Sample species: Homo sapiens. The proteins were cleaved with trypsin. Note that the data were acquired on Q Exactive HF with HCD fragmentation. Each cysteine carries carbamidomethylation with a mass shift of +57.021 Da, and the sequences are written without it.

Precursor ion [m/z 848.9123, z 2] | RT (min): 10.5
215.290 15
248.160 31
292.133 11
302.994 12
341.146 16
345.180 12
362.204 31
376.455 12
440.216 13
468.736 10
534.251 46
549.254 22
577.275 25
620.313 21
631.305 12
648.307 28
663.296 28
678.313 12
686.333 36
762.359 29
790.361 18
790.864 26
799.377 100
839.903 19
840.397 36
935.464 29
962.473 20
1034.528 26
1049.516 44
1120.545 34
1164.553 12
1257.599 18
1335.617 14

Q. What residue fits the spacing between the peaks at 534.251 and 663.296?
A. Gap 129.045: glutamate (E), residue mass 129.043.

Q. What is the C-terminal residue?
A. K, lysine.

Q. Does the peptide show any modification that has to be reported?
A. Yes - lactylation on K8.

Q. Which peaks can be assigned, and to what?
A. 248.160 (y2+ +TK); 362.204 (y3+ +N); 534.251 (y5+ +GD); 663.296 (y6+ +E); 762.359 (y7+ +V); 962.473 (y8+ +K(+72.02)); 1049.516 (y9+ +S); 1120.545 (y10+ +A); 1257.599 (y11+ +H); 686.333 (y12++ +N); 799.377 (y14++ +PE); 440.216 (b4+); 577.275 (b5+ +H); 648.307 (b6+ +A); 935.464 (b8+ +SK(+72.02)); 1034.528 (b9+ +V); 1335.617 (b12+ +EGD); 345.180 (y3-NH3+); 620.313 (y11-H2O++); 790.361 (y14-H2O++); 790.864 (y14-NH3++); 839.903 (prec-H2O++); 840.397 (prec-NH3++); 341.146 (internal-PEN)

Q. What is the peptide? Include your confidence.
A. VPENHASK(+72.02)VEGDNTK
Probability: 0.90

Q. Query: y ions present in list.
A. y2, y3, y5, y6, y7, y8, y9, y10, y11, y12 and y14.

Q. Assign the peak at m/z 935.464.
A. Ion: b8+. m/z: 935.464. Corresponds to the first 8 residues (VPENHASK), charge 1+.